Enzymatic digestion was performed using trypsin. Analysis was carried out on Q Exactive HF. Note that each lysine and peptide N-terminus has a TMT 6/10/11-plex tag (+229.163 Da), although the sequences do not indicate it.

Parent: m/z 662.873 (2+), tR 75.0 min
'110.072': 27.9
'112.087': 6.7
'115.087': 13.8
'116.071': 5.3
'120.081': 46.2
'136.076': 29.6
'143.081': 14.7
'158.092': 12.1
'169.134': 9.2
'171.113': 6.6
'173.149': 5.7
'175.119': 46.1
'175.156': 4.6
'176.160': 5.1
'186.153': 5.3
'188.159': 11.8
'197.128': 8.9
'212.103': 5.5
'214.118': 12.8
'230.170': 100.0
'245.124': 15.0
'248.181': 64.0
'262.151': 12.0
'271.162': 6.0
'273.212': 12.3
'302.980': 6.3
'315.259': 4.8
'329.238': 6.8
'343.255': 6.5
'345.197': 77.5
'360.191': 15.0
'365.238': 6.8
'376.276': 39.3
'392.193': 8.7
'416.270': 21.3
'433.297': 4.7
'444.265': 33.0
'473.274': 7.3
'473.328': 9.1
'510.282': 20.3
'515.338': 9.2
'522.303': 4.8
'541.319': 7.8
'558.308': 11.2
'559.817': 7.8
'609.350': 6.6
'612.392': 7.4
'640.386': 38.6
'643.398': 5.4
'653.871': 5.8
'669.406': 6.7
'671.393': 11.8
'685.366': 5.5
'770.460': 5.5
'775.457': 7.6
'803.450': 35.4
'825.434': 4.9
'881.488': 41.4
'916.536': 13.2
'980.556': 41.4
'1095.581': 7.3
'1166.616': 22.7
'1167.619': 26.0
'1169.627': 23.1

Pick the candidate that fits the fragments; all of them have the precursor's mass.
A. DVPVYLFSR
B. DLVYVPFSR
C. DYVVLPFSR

The answer is DVPVYLFSR, option A. Number of matched b and y ions: 12 for A, 5 for B and 5 for C.

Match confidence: 0.99
Assigned peaks: 175.119 = y_1, 262.151 = y_2, 522.303 = y_4, 685.366 = y_5, 881.488 = y_7, 980.556 = y_8, 345.197 = b_1, 444.265 = b_2, 541.319 = b_3, 640.386 = b_4, 803.450 = b_5, 916.536 = b_6, 158.092 = y_1-NH3, 245.124 = y_2-NH3, 392.193 = y_3-NH3, 416.270 = a_2, 612.392 = a_4, 775.457 = a_5, 653.871 = precursor-H2O++, 169.134 = internal-VP-CO, 197.128 = internal-VP, 360.191 = internal-PVY, 473.274 = internal-PVYL, 112.087 = R-NH3 immonium, 120.081 = F immonium, 136.076 = Y immonium, 230.170 = intact tag